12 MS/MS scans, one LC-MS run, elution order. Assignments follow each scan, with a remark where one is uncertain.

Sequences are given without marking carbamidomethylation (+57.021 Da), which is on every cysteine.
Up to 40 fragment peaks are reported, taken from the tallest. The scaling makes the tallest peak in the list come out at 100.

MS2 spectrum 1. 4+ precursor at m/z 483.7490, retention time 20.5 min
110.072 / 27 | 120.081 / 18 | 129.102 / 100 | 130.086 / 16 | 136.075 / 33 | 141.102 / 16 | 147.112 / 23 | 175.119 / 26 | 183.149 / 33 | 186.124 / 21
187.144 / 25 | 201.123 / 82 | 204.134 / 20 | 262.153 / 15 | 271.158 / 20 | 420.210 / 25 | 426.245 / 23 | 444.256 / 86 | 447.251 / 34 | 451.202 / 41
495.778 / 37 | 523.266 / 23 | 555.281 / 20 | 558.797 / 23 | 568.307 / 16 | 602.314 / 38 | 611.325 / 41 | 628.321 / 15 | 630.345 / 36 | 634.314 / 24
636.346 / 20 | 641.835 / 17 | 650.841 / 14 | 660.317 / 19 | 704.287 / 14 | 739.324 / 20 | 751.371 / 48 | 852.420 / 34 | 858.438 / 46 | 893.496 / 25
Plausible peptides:
1. SRLSPAGEM[Oxidation]KPMPLSEGK via the M+1 peak | probable
PTMs: oxidation on M9 | Intensity explained: 38% | Cleavages seen: 8 of 17 | Precursor neutral mass: 1930.967 Da (M+1 peak)
Assignments:
  129.102 y1-H2O
  444.256 b4
  858.438 y8
  630.345 y6
  420.210 y4
  426.245 b4-H2O
  147.112 y1
  186.124 y2-H2O
  271.158 b5++
  204.134 y2
  660.317 y12++
  130.086 y1-NH3
  262.153 b5-H2O++
  628.321 y12-CH4SO++

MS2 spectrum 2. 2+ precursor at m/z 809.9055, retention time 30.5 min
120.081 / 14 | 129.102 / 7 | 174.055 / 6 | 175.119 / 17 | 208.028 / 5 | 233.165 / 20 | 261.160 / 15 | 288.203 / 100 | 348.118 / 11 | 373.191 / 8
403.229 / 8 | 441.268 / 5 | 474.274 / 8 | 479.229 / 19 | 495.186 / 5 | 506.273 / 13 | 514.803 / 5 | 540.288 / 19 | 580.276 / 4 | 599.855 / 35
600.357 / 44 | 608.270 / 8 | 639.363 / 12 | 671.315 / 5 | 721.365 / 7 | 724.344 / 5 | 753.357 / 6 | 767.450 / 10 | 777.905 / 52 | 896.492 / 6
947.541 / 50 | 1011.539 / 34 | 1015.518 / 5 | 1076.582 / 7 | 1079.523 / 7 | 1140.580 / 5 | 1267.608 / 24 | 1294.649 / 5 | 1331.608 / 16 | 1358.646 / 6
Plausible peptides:
1. LFW[Dioxidation]EPM[Oxidation]KVHDIR | probable
PTMs: dioxidation on W3 and oxidation on M6 | Intensity explained: 80% | Cleavages seen: 9 of 11 | Precursor neutral mass: 1617.796 Da
Assignments:
  288.203 y2
  777.905 precursor-CH4SO++
  947.541 y8-CH4SO
  1011.539 y8
  1267.608 b10-CH4SO
  233.165 a2
  479.229 b3
  540.288 y4
  175.119 y1
  1331.608 b10
  261.160 b2
  120.081 Imm-F
  506.273 y8++
  348.118 int. W[Dioxidation]E
  767.450 y6
  403.229 y3
  608.270 b4
  474.274 y8-CH4SO++
  373.191 int. PM[Oxidation]K
  1076.582 y9-CH4SO
  721.365 y11-CH4SO++
  1079.523 b8
  753.357 y11++
  1358.646 y10
  1015.518 b8-CH4SO
  495.186 int. FW[Dioxidation]E
  724.344 int. PM[Oxidation]KVHD
  671.315 y10-NH3++
  1140.580 y9
  1294.649 y10-CH4SO
  580.276 a4

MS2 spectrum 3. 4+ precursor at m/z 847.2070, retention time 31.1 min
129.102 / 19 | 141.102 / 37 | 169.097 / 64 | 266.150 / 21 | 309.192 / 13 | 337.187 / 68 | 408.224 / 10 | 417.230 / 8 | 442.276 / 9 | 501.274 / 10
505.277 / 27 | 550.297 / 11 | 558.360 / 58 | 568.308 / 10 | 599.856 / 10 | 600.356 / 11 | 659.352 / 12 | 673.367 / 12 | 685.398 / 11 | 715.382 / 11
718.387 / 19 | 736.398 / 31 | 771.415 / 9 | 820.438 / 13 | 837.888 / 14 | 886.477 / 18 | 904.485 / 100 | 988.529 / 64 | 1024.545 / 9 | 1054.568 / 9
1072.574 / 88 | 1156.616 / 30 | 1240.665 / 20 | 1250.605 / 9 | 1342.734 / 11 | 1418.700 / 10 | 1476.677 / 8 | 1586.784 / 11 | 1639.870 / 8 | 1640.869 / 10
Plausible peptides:
1. EAAKPAPAPAPAPAPAPAPAPEAPKEPAFDPKSVK via the M+2 peak | probable
PTMs: none | Intensity explained: 79% | Cleavages seen: 11 of 34 | Precursor neutral mass: 3384.799 Da (M+2 peak)
Assignments:
  904.485 b10
  1072.574 b12
  337.187 int. PAPA
  169.097 int. PA
  558.360 y5
  141.102 int. PA-CO
  736.398 b8
  1156.616 y23++
  505.277 int. PAPAPA
  266.150 int. PAP
  1240.665 b14
  129.102 y1-H2O
  718.387 b8-H2O
  886.477 b10-H2O
  820.438 y15++
  659.352 y19+++
  715.382 y21+++
  1342.734 y12
  550.297 b6-H2O
  568.308 b6
  1640.869 y15 isotope
  408.224 b9-H2O++
  501.274 b11++
  771.415 y23+++
  1054.568 b12-H2O
  1639.870 y15
  417.230 b9++

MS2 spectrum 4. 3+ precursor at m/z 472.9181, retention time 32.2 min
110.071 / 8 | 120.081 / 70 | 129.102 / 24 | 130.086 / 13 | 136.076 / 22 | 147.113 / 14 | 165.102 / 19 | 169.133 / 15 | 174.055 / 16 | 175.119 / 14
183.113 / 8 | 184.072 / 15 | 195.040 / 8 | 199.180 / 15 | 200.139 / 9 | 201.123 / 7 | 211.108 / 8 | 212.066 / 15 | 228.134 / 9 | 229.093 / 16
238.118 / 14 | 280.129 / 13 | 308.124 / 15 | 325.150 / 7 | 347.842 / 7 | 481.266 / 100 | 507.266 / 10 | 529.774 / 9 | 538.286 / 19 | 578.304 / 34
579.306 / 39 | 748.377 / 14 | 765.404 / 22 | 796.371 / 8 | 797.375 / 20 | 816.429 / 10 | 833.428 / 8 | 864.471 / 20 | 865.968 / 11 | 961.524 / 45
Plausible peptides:
1. NNLNPVW[Dioxidation]RPFK | probable
PTMs: dioxidation on W7 | Intensity explained: 54% | Cleavages seen: 6 of 10 | Precursor neutral mass: 1415.732 Da
Assignments:
  481.266 y7++
  120.081 Imm-F
  961.524 y7
  129.102 y1-H2O
  765.404 y5
  864.471 y6
  538.286 y8++
  229.093 b2
  212.066 b2-NH3
  748.377 y5-NH3
  147.113 y1
  130.086 y1-NH3
  529.774 y8-NH3++
  200.139 int. NL-CO
  228.134 int. NL
  325.150 b3-NH3

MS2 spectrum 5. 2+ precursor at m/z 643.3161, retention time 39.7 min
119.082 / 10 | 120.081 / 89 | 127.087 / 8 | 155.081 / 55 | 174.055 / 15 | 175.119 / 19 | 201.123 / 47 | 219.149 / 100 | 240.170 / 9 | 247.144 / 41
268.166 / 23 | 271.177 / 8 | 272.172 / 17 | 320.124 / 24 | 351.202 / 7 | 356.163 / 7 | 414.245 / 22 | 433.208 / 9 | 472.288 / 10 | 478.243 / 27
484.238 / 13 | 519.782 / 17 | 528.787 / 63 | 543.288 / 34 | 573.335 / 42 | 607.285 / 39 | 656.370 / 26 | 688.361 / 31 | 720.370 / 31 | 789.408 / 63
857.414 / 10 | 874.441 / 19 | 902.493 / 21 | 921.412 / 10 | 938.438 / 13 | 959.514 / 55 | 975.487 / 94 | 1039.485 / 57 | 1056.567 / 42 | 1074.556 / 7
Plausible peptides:
1. FVTW[Dioxidation]IEGVM[Oxidation]R | probable
PTMs: dioxidation on W4 and oxidation on M9 | Intensity explained: 52% | Cleavages seen: 6 of 9 | Precursor neutral mass: 1284.618 Da
Assignments:
  219.149 a2
  975.487 y8-CH4SO
  120.081 Imm-F
  1039.485 y8
  247.144 b2
  607.285 y5
  543.288 y5-CH4SO
  720.370 y6
  478.243 y4
  656.370 y6-CH4SO
  414.245 y4-CH4SO
  874.441 y7-CH4SO
  175.119 y1
  938.438 y7
  921.412 y7-NH3
  433.208 int. TW[Dioxidation]I
  1074.556 y9-CH4SO

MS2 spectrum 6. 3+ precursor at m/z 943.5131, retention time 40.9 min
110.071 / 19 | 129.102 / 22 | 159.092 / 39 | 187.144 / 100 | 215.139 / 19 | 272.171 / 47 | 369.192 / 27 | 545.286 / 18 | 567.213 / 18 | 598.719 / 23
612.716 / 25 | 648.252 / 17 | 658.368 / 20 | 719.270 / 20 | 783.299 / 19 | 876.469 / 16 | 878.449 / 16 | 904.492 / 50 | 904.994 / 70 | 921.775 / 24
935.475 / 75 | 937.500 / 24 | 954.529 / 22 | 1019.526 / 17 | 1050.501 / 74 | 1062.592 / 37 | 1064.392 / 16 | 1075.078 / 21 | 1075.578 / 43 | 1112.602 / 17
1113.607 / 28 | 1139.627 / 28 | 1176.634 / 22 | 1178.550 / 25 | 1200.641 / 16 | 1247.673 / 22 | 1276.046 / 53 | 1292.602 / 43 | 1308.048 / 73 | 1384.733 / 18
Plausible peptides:
1. VTWYKNQVPINVHANPGKYIIESR via the M+2 peak | probable
PTMs: none | Intensity explained: 30% | Cleavages seen: 6 of 23 | Precursor neutral mass: 2827.517 Da (M+2 peak)
Assignments:
  904.994 y16++ isotope
  904.492 y16++
  1075.578 y19++ isotope
  159.092 Imm-W
  1062.592 y9
  369.192 b3-H2O
  1176.634 y10
  1247.673 y11
  1075.078 y19++
  110.071 Imm-H
  1384.733 y12
  1019.526 b8

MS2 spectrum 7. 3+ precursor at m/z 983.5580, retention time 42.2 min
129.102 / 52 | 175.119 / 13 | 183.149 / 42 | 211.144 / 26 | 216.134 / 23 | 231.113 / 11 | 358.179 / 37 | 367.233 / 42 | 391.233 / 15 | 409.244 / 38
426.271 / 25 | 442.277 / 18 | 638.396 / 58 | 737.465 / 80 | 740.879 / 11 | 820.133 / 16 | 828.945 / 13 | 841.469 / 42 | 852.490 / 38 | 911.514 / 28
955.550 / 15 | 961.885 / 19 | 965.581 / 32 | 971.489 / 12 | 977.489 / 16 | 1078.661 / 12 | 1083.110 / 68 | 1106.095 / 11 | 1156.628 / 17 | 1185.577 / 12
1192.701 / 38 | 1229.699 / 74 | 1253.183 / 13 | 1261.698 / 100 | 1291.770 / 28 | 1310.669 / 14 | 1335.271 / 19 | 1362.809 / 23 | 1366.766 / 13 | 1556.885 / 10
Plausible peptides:
1. SKPIPIM[Oxidation]PASPQKGHAVNLLDVPVPVAR via the M+1 peak | secure
PTMs: oxidation on M7 | Intensity explained: 81% | Cleavages seen: 16 of 27 | Precursor neutral mass: 2947.652 Da (M+1 peak)
Assignments:
  1261.698 y24++
  737.465 y7
  1229.699 y24-CH4SO++
  1083.110 y21++
  638.396 y6
  367.233 int. VPVA
  183.149 int. PI-CO
  852.490 y8
  409.244 b4-NH3
  1192.701 y11
  358.179 int. PIM[Oxidation]
  965.581 y9
  1291.770 y12
  911.514 y26+++
  211.144 int. PI
  426.271 b4
  1362.809 y13
  216.134 b2
  961.885 precursor-CH4SO+++
  442.277 y4
  1156.628 y22++
  955.550 y18++
  1366.766 y26++
  828.945 b16++
  1253.183 y24-NH3++
  175.119 y1
  1078.661 y10
  1106.095 b21++
  1556.885 y15

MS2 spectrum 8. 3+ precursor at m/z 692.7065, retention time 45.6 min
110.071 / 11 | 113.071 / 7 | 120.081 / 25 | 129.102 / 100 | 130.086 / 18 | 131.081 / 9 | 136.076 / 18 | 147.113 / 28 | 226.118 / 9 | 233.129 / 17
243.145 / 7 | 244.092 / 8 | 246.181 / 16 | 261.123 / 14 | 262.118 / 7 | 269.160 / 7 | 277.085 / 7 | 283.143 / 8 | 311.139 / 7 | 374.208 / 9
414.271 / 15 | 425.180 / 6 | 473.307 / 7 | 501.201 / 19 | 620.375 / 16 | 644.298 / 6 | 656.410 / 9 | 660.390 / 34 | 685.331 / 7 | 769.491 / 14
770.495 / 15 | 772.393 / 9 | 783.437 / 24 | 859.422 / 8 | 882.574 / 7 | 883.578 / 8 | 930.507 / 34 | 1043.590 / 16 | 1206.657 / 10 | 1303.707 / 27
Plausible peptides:
1. GTKNENKPYLFYFNIVK via the M+1 peak | secure
PTMs: none | Intensity explained: 73% | Cleavages seen: 10 of 16 | Precursor neutral mass: 2075.098 Da (M+1 peak)
Assignments:
  129.102 y1-H2O
  930.507 y7
  147.113 y1
  1303.707 y10
  120.081 Imm-F
  783.437 y6
  130.086 y1-NH3
  136.076 Imm-Y
  233.129 int. PY-CO
  246.181 y2
  620.375 y5
  1043.590 y8
  261.123 int. PY
  1206.657 y9
  374.208 int. PYL
  772.393 b7
  131.081 a2
  244.092 int. NE
  283.143 int. FY-CO
  473.307 y4
  243.145 int. KN
  262.118 int. FN
  311.139 int. FY
  269.160 b3-H2O
  644.298 b6
  425.180 int. YFN

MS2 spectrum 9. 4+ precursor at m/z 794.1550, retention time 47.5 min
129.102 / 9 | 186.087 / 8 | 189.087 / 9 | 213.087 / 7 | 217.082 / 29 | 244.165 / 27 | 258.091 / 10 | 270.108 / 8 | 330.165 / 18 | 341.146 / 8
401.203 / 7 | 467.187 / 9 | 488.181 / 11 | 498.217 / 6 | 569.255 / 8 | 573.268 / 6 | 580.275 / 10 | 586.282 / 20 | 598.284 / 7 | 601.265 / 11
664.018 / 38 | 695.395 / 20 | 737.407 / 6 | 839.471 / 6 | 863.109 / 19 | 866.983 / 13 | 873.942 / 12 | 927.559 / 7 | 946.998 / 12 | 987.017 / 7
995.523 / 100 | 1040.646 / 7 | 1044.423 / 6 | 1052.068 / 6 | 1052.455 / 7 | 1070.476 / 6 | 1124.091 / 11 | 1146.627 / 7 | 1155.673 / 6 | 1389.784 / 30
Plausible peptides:
1. SEIANAPDGAGSLPCTELPHDLSLKNIQPK via the M+1 peak | probable
PTMs: only the fixed ones | Intensity explained: 88% | Cleavages seen: 14 of 29 | Precursor neutral mass: 3172.591 Da (M+1 peak)
Assignments:
  995.523 y17++
  664.018 y17+++
  1389.784 y12
  217.082 b2
  244.165 y2
  695.395 y12++
  586.282 b6
  863.109 y24+++
  330.165 b3
  866.983 y15++
  946.998 y16++
  601.265 int. PCTEL
  488.181 int. PCTE
  1124.091 y20++
  258.091 int. PC
  129.102 y1-H2O
  189.087 a2
  270.108 int. PDG
  341.146 int. APDG
  569.255 b6-NH3
  186.087 int. AN
  987.017 y17-NH3++
  1052.455 b12-H2O
  927.559 y8
  1040.646 y9
  213.087 int. PD
  401.203 b4
  498.217 b5-NH3
  1155.673 y10
  1052.068 y18++
  1070.476 b12

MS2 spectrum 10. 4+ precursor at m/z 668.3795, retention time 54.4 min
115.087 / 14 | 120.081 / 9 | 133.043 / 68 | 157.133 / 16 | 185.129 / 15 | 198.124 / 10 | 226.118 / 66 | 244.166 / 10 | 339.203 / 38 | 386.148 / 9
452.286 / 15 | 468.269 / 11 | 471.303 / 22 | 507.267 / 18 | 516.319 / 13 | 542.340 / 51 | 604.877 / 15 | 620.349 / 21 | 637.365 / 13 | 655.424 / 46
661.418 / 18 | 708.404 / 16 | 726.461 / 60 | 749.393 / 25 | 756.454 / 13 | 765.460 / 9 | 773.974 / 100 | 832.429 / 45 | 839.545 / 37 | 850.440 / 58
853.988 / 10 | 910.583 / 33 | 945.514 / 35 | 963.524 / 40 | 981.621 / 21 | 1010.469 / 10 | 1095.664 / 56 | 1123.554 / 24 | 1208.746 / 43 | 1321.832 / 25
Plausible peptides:
1. IAANHLETLCPQIINAALALAARPK via the M+1 peak | secure
PTMs: only the fixed ones | Intensity explained: 94% | Cleavages seen: 18 of 24 | Precursor neutral mass: 2669.489 Da (M+1 peak)
Assignments:
  773.974 y15++
  133.043 Imm-C(cam)
  226.118 int. PQ
  726.461 y7
  850.440 b8
  1095.664 y11
  542.340 y5
  655.424 y6
  832.429 b8-H2O
  1208.746 y12
  963.524 b9
  339.203 int. PQI
  839.545 y8
  945.514 b9-H2O
  910.583 y9
  749.393 b7
  1321.832 y13
  1123.554 b10
  471.303 y4
  981.621 y10
  620.349 b6
  507.267 b5
  661.418 y13++
  157.133 a2
  604.877 y12++
  452.286 int. PQII
  185.129 b2
  516.319 y15+++
  637.365 int. PQIINA
  198.124 int. PQ-CO
  244.166 y2
  853.988 y16++
  386.148 int. CPQ
  765.460 y15-NH3++

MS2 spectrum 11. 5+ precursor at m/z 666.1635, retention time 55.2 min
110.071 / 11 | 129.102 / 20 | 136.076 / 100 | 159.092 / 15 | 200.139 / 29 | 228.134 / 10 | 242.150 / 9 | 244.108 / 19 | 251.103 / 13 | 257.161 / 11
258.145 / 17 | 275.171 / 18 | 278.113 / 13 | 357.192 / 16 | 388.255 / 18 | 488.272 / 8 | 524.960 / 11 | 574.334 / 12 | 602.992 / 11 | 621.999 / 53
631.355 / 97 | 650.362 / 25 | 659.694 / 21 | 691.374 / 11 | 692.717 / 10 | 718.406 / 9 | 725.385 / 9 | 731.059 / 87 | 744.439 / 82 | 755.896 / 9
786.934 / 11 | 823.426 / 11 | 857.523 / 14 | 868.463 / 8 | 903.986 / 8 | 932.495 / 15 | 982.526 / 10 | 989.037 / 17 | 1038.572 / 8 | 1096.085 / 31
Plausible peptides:
1. NIKGKPEAHFSLIHYAGIVDYNIIGWLQK via the M+2 peak | favoured
2. NIKGKPEAHFSLIHYAGIVDYN[Deamidated]IIGWLQK via the M+1 peak | outside chance
The 1 Da shift has two readings: isotope or deamidation.
Precursor neutral mass: 3325.781 Da (M+2 peak)
Assignments (first sequence):
  136.076 Imm-Y
  631.355 y5
  731.059 b20+++
  744.439 y6
  621.999 b17+++
  1096.085 b20++
  200.139 a2
  659.694 b18+++
  129.102 y1-H2O
  244.108 int. GW
  275.171 y2
  388.255 y3
  989.037 b18++
  258.145 y2-NH3
  357.192 int. IGW
  932.495 b17++
  159.092 Imm-W
  857.523 y7
  278.113 int. YN
  574.334 y4
  110.071 Imm-H
  602.992 b16+++
  786.934 b14++
  823.426 b22+++
  524.960 b14+++
  257.161 y2-H2O
  228.134 b2
  692.717 b19+++
  242.150 int. LQ
  718.406 b13++
  903.986 b16++
  488.272 b9++
  868.463 b15++
  1038.572 b19++

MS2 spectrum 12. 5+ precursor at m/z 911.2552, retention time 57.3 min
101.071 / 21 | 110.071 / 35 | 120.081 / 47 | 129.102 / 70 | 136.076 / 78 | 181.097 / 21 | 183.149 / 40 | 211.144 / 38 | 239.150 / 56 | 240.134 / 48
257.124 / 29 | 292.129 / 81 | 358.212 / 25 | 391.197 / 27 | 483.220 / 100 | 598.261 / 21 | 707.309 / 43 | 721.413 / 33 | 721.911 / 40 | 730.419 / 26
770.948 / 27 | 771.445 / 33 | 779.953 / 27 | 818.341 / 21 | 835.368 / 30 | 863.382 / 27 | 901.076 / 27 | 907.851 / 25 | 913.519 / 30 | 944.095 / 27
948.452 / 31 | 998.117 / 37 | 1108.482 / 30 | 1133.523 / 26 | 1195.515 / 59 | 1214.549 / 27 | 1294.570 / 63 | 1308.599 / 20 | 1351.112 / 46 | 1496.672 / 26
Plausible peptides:
1. QKGLLDKFPLFTAVYQICYESRPVQEMLSCLQSHPEHT via the M+2 peak | probable
PTMs: only the fixed ones | Intensity explained: 89% | Cleavages seen: 13 of 37 | Precursor neutral mass: 4551.240 Da (M+2 peak)
Assignments:
  483.220 y4
  292.129 int. YQ
  136.076 Imm-Y
  1294.570 y21++
  1195.515 y10
  239.150 b2-H2O
  240.134 b2-NH3
  120.081 b2-H2O++
  1351.112 y22++
  707.309 y6
  721.911 b13-NH3++
  183.149 int. PL-CO
  211.144 int. PL
  998.117 y24+++
  110.071 Imm-H
  771.445 b14-NH3++
  721.413 b13-H2O++
  948.452 y8
  913.519 b8-NH3
  1108.482 y9
  835.368 y7
  257.124 y2
  901.076 y22+++
  770.948 b14-H2O++
  1214.549 y20++
  863.382 y21+++
  391.197 int. DKF
  779.953 b14++
  1496.672 y24++
  730.419 b13++
  358.212 int. FPL
  598.261 y10++
  818.341 y7-NH3
  101.071 a1
  1308.599 y11

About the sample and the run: The specimen is from Homo sapiens. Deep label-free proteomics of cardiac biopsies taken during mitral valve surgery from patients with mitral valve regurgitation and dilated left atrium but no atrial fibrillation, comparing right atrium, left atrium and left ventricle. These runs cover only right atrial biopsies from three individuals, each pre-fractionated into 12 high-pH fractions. Protein cleavage by trypsin. The mass spectrometer used was Q Exactive, with HCD as the fragmentation method.